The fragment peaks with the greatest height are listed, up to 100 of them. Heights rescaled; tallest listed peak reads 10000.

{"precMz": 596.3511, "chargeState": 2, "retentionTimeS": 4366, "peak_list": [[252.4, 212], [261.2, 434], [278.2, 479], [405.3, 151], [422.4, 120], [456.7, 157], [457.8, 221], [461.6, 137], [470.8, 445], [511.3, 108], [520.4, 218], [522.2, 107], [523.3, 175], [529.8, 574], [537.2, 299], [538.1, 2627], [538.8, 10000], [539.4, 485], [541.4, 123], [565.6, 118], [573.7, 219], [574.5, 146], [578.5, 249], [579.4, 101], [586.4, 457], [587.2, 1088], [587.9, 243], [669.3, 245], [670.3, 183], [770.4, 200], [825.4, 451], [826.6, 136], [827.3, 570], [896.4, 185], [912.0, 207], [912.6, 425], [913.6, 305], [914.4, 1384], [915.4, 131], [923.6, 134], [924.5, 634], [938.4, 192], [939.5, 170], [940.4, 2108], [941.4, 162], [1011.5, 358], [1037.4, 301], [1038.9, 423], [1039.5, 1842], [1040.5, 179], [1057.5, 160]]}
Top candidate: DR[Label:13C(6)]PFFTGLVK[Label:13C(6)]
Assignment confidence: very strong, 99%
Chemical formula: C44[13C]12H86N14O14; Monoisotopic mass: 1190.6851 Da; Matched intensity: 61%; Backbone bonds with an ion: 7 of 9; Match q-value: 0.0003; Precursor neutral mass: 1190.688 Da; Residues the ladder does not order: P3-F5
Identified fragments: 914.4 = y8; 457.8 = y8++; 538.8 = y9++; 669.3 = b5; 770.4 = b6; 827.3 = b7; 940.4 = b8; 1039.5 = b9; 261.2 = b2-NH3; 1011.5 = a9; 587.2 = parent-H2O++; 915.4 = y8 isotope; 941.4 = b8 isotope; 1040.5 = b9 isotope

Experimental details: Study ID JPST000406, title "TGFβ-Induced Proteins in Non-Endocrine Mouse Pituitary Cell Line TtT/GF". Sample from Mus musculus. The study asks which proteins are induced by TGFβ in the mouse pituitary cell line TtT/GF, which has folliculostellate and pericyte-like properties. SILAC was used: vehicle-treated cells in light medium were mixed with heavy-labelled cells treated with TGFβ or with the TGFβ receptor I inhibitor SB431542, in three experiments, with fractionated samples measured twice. Experimental condition: strain: TtT/GF; material: cultured cells; silac mix: vehicle (light) and TGFβ (heavy); fraction: fraction 22. The proteins had been digested by trypsin. Instrument | LTQ Orbitrap. Fragment tolerance: 0.5 m/z.